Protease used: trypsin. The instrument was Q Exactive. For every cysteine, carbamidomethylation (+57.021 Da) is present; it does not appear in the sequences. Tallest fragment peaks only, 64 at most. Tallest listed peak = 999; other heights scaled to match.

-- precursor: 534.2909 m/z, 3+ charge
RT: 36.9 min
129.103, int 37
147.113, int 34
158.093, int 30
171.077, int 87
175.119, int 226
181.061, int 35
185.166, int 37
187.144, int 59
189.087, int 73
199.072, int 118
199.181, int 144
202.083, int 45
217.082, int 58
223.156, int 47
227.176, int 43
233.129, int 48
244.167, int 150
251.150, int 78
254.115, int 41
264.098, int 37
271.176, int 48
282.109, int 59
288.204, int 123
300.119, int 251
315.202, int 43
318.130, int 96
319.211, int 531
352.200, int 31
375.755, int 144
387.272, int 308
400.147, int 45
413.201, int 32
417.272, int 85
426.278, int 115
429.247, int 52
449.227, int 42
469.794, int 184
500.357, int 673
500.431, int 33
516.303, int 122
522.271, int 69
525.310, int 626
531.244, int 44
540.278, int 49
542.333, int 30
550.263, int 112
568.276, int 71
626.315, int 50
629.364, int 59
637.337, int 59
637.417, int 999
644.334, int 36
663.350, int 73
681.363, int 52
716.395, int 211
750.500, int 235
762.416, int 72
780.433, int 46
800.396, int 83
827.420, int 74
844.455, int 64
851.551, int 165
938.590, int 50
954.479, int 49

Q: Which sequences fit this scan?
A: LINSSEIQSSINAPK (confidence 99%)

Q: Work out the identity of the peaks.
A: y1-H2O (129.103), y1 (147.113), a2 (199.181), b2 (227.176), y2 (244.167), y3 (315.202), y4 (429.247), y5-NH3 (525.310), y5 (542.333), b6-H2O (626.315), y6 (629.364), b6 (644.334), y7 (716.395), y8-NH3 (827.420), y8 (844.455), b9-H2O (954.479)

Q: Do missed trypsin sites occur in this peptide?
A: No missed cleavages.

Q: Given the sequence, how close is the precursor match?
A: The deviation from the calculated m/z of 534.2895 is +2.5 ppm.

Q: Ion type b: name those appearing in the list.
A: b2 and b6.